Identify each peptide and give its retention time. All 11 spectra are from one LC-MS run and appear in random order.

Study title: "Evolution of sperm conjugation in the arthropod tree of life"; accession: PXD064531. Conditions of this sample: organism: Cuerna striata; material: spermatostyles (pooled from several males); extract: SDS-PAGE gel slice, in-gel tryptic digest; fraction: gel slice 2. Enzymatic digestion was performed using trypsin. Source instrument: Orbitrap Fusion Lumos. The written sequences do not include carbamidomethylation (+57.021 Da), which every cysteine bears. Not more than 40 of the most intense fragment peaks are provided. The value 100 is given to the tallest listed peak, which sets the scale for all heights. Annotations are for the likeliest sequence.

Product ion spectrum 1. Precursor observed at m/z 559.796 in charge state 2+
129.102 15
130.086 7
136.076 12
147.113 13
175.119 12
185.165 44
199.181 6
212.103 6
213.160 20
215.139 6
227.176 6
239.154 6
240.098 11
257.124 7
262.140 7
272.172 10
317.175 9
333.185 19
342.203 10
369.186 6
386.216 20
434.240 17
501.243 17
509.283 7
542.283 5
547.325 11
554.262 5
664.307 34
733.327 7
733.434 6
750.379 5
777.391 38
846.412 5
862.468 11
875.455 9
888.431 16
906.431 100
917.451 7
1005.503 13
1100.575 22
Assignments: 906.43 (y7), 185.17 (a2), 777.39 (y6), 664.31 (y5), 386.22 (y3), 213.16 (b2), 501.24 (y4), 888.43 (y7-H2O), 1005.50 (y8), 175.12 (y1), 136.08 (immonium Y), 272.17 (y2), 342.20 (b3), 369.19 (y3-NH3), 212.10 (internal NP)
Rank 1: LVELYDNPR (firm)
Recorded at 59.5 min

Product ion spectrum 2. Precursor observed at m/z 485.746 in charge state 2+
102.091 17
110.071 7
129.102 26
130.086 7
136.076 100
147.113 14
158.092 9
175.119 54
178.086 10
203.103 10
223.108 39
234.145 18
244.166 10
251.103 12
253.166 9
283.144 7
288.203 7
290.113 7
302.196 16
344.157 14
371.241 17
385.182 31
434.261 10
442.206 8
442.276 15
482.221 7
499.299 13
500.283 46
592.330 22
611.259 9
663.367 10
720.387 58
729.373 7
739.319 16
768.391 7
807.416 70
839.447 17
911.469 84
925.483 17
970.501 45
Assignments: 136.08 (immonium Y), 807.42 (y9), 720.39 (y8), 223.11 (a2), 129.10 (y1-H2O), 592.33 (y6), 234.15 (y2), 147.11 (y1), 251.10 (b2), 663.37 (y7), 434.26 (y4), 130.09 (y1-NH3), 290.11 (b3-H2O)
Rank 1: YSGAGTSLSK (firm)
Recorded at 31.8 min

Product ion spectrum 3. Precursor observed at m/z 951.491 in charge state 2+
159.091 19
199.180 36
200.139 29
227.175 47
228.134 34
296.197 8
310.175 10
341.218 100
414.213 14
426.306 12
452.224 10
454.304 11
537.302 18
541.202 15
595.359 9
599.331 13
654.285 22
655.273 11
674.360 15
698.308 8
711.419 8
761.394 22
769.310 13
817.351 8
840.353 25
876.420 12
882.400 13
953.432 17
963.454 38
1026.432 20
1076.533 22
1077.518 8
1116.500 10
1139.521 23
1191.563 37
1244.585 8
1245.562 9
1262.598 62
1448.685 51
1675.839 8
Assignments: 341.22 (b3), 1262.60 (y11), 1448.69 (y12), 227.18 (b2), 963.45 (y8), 1191.56 (y10), 199.18 (a2), 228.13 (internal LN), 200.14 (internal LN-CO), 761.39 (y6), 1076.53 (y9), 159.09 (immonium W), 537.30 (y4), 674.36 (y5), 414.21 (internal NLW), 876.42 (y7), 426.31 (a4), 454.30 (b4), 310.18 (y2), 452.22 (internal SHNL), 711.42 (b6), 1244.59 (y11-H2O)
Rank 1: LLNLWADISDSHNLYK (firm)
Recorded at 98.2 min

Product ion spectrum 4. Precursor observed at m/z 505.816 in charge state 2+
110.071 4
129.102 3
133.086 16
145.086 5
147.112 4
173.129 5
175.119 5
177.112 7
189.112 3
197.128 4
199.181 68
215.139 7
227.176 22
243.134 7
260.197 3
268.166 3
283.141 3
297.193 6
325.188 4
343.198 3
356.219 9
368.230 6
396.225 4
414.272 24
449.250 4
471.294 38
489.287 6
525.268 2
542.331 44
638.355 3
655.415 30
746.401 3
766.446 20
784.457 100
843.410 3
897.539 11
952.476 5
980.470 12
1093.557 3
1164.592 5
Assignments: 784.46 (y8), 199.18 (a2), 542.33 (y6), 471.29 (y5), 655.42 (y7), 414.27 (y4), 227.18 (b2), 766.45 (y8-H2O), 897.54 (y9), 356.22 (b3), 243.13 (internal IE), 215.14 (internal IE-CO), 147.11 (y1), 325.19 (internal GPGL), 129.10 (y1-H2O), 268.17 (internal PGL), 260.20 (y2), 283.14 (internal AGPG)
Rank 1: LIEIAGPGLK (firm)
Recorded at 70.5 min

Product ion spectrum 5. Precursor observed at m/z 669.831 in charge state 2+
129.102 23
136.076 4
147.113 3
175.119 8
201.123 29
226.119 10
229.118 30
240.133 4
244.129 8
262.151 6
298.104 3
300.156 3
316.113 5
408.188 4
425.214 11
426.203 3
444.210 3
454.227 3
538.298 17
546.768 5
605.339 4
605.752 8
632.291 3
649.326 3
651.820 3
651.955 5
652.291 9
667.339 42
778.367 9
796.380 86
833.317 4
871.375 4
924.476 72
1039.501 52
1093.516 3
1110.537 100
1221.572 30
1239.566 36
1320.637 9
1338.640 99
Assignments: 1110.54 (y9), 796.38 (y6), 924.48 (y7), 1039.50 (y8), 667.34 (y5), 229.12 (b2), 1221.57 (y10-H2O), 201.12 (a2), 538.30 (y4), 425.21 (y3), 778.37 (y6-H2O), 175.12 (y1), 244.13 (internal DK), 262.15 (y2), 546.77 (y9-H2O++), 316.11 (internal EAD), 408.19 (y3-NH3), 136.08 (immonium Y), 444.21 (internal EADK), 454.23 (y7-NH3++), 649.33 (y5-H2O), 300.16 (b3), 1093.52 (y9-NH3), 298.10 (internal EAD-H2O)
Rank 1: VEADKEELYSR (firm)
Recorded at 39.2 min

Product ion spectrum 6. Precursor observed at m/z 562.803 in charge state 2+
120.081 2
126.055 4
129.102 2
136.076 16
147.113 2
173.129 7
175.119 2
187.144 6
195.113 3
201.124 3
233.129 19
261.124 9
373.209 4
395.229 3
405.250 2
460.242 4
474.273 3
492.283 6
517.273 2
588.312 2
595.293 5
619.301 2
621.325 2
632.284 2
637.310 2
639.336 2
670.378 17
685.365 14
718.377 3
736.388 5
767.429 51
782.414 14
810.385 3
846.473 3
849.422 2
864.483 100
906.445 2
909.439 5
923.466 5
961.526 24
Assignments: 864.48 (y8), 767.43 (y7), 233.13 (a2), 670.38 (y6), 136.08 (immonium Y), 261.12 (b2), 173.13 (internal IS-CO), 492.28 (internal PPPIS), 373.21 (y3), 460.24 (y4), 195.11 (internal PP), 846.47 (y8-H2O), 201.12 (internal IS), 395.23 (internal PPIS), 129.10 (y1-H2O), 147.11 (y1), 405.25 (internal PPPI), 621.33 (internal PPISPE)
Rank 1: YPPPPISPEK (firm)
Recorded at 53.3 min

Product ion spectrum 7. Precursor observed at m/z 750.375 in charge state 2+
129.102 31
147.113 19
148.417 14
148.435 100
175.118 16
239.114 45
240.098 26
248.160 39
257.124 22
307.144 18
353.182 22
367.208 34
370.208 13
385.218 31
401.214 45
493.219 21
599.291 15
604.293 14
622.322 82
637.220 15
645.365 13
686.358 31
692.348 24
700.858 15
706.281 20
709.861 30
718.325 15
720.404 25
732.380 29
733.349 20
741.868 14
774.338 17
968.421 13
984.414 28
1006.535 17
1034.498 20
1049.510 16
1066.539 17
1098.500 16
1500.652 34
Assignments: 622.32 (y10++), 239.11 (b2-H2O), 248.16 (y2), 367.21 (y3-H2O), 129.10 (y1-H2O), 385.22 (y3), 240.10 (b2-NH3), 257.12 (b2), 353.18 (b3-NH3), 493.22 (b8-NH3++), 147.11 (y1), 1066.54 (y9-CH4SO), 1098.50 (b9-NH3), 741.87 (precursor-NH3++), 370.21 (b3), 645.37 (y5)
Rank 1: QQLM(+15.99)NHSFIHTK (firm)
Recorded at 41.7 min

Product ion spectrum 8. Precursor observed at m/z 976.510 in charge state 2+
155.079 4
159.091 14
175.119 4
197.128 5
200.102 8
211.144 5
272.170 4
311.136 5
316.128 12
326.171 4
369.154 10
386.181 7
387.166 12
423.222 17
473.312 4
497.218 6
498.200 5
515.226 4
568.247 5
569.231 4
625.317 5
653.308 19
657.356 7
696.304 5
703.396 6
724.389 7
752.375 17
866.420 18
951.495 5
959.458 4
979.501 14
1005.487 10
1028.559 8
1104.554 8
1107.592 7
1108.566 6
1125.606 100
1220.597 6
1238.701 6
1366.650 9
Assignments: 1125.61 (y10), 653.31 (internal PPLDTE), 423.22 (internal PPLD), 159.09 (immonium W), 387.17 (internal AWE), 316.13 (internal WE), 369.15 (b3-NH3), 1028.56 (y9), 200.10 (b2), 1107.59 (y10-H2O), 386.18 (b3), 497.22 (b4-H2O), 703.40 (y6), 1238.70 (y11), 696.30 (b6-H2O), 498.20 (b4-NH3), 211.14 (internal LP), 568.25 (b5-H2O), 515.23 (b4), 569.23 (b5-NH3), 326.17 (internal PLD), 473.31 (y4)
Rank 1: QAWEAQLPPLDTEVNIK (firm)
Recorded at 93.1 min

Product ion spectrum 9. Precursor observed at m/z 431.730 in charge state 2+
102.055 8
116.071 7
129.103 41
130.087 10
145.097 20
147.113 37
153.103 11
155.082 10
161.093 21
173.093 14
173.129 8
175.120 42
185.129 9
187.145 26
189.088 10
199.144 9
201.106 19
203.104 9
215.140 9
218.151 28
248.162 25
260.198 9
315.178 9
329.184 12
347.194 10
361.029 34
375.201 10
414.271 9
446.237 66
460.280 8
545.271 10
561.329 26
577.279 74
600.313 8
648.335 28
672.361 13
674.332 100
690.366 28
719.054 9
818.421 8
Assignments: 129.10 (y1-H2O), 147.11 (y1), 690.37 (y6), 218.15 (y2), 561.33 (y5), 145.10 (a2), 173.09 (b2), 672.36 (y6-H2O), 329.18 (y3-H2O), 130.09 (y1-NH3), 347.19 (y3), 155.08 (b2-H2O), 460.28 (y4), 102.06 (immonium E)
Rank 1: ATETLEAK (firm)
Probably mixed in: TSPMAAER [z=2] - 175.12 (y1), 189.09 (b2), 375.20 (y3), 446.24 (y4), 577.28 (y5), 674.33 (y6)
Recorded at 28.1 min

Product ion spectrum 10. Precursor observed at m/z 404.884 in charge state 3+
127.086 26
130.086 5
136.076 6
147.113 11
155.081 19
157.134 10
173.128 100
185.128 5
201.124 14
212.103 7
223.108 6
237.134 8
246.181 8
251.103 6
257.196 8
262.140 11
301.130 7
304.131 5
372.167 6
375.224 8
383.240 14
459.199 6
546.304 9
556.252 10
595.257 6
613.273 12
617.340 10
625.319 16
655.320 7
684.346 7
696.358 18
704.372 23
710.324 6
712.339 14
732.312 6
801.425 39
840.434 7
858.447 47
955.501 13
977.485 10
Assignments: 173.13 (a2), 858.45 (y8), 801.43 (y7), 127.09 (internal GP-CO), 704.37 (y6), 155.08 (internal GP), 383.24 (y3), 201.12 (b2), 955.50 (y9), 147.11 (y1), 617.34 (y5), 556.25 (internal PSAYH), 546.30 (y4), 237.13 (internal HV), 246.18 (y2), 301.13 (internal YH), 840.43 (y8-H2O), 212.10 (internal GPG), 655.32 (internal PSAYHV), 459.20 (internal SAYH), 136.08 (immonium Y), 372.17 (internal AYH), 130.09 (y1-NH3)
Rank 1: SLGPGPSAYHVK (firm)
Recorded at 45.0 min

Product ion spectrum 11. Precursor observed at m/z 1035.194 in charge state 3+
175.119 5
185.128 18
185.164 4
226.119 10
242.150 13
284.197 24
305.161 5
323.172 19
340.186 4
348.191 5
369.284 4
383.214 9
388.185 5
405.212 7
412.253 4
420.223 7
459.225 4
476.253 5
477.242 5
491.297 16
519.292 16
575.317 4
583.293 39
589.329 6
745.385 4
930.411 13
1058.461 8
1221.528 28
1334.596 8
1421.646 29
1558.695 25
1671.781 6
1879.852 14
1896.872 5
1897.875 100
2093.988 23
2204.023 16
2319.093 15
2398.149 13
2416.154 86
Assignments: 1897.88 (y16), 2416.15 (y21), 583.29 (y5), 1421.65 (y12), 1221.53 (y10), 1558.70 (y13), 284.20 (b3), 2093.99 (y18), 323.17 (internal PPQ), 185.13 (b2), 2204.02 (y19-H2O), 519.29 (internal PPQPV), 2319.09 (y20), 1879.85 (y16-H2O), 242.15 (internal IQ), 930.41 (y8), 2398.15 (y21-H2O), 226.12 (internal PQ), 383.21 (y3), 1058.46 (y9), 1334.60 (y11), 420.22 (internal PPQP), 405.21 (internal IQY), 1671.78 (y14), 175.12 (y1), 477.24 (internal PELH), 340.19 (internal PEL), 412.25 (internal AVIQ)
Rank 1: LAVIQYPPQPVPELHSIYQTMDAEHAR (firm)
Recorded at 95.7 min